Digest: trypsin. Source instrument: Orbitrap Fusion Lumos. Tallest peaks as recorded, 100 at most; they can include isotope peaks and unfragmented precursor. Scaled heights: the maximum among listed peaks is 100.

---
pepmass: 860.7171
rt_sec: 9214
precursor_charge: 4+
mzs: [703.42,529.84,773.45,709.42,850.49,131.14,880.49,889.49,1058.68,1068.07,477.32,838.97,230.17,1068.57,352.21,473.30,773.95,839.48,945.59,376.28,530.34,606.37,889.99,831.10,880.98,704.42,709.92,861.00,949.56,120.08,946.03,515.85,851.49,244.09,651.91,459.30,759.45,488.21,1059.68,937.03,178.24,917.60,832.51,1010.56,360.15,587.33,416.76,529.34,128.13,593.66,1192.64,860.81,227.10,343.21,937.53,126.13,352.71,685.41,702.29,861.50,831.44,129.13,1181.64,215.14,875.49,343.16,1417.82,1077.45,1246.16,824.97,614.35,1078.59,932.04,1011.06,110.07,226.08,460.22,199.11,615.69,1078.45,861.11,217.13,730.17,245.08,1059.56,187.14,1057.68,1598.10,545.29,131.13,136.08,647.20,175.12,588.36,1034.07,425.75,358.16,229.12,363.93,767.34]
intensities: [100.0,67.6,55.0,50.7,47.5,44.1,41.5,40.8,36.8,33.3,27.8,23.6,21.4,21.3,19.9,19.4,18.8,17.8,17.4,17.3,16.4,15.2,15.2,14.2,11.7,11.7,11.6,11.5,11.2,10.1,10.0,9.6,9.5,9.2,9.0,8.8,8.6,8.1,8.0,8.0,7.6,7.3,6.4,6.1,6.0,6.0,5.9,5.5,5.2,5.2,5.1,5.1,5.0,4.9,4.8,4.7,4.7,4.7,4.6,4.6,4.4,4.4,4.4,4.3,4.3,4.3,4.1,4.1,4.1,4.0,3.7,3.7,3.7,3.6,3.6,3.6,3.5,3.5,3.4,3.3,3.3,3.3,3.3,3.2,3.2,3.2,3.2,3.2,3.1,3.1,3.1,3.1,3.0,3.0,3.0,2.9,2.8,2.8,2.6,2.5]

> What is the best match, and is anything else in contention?
(tmt)-MK(tmt)NIIPFDQMTIEDLNEVFPETK(tmt)
Confidence in the match: secure

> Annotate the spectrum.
[(376.28, "y1+ +K(tmt)"), (477.32, "y2+ +T"), (606.37, "y3+ +E"), (703.42, "y4+ +P"), (352.21, "y4++"), (850.49, "y5+ +F"), (425.75, "y5++"), (949.56, "y6+ +V"), (1078.59, "y7+ +E"), (1192.64, "y8+ +N"), (832.51, "b3+ +(tmt)-MK(tmt)N"), (416.76, "b3++"), (945.59, "b4+ +I"), (473.30, "b4++"), (1058.68, "b5+ +I"), (529.84, "b5++"), (651.91, "b7++ +PF"), (1417.82, "b8+ +D"), (709.42, "b8++"), (773.45, "b9++ +Q"), (838.97, "b10++ +M"), (889.49, "b11++ +T"), (946.03, "b12++ +I"), (1010.56, "b13++ +E"), (1068.07, "b14++ +D"), (1181.64, "b16++ +LN"), (1246.16, "b17++ +E"), (588.36, "y3-H2O+"), (685.41, "y4-H2O+"), (343.21, "y4-H2O++"), (880.49, "b11-H2O++"), (937.03, "b12-H2O++"), (1059.56, "b14-NH3++"), (917.60, "a4+"), (187.14, "internal TI-CO"), (199.11, "internal PE-CO"), (215.14, "internal TI"), (227.10, "internal PE"), (229.12, "internal DL"), (244.09, "internal DQ"), (245.08, "internal ED"), (343.16, "internal DLN"), (358.16, "internal IED"), (360.15, "internal PFD"), (488.21, "internal PFDQ"), (120.08, "Imm-F"), (230.17, "tag ion"), (126.13, "tag reporter"), (128.13, "tag reporter"), (129.13, "tag reporter"), (131.13, "tag reporter"), (131.14, "tag reporter"), (352.71, "y4++ M+1"), (530.34, "b5++ M+1"), (704.42, "y4+ M+1"), (709.92, "b8++ M+1"), (773.95, "b9++ M+1"), (851.49, "y5+ M+1"), (880.98, "b11-H2O++ M+1"), (889.99, "b11++ M+1"), (937.53, "b12-H2O++ M+1"), (1011.06, "b13++ M+1"), (1059.68, "b5+ M+1"), (1068.57, "b14++ M+1")]

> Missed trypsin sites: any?
1 missed, following K2.

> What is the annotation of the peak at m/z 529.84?
m/z 529.84: b5++, the first 5 residues (MKNII), charge 2+.

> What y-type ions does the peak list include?
y1, y2, y3, y4, y5, y6, y7 and y8.

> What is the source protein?
ATP synthase subunit d, mitochondrial (ATP5PD, A0ABI8AKQ6), residues 170 to 192.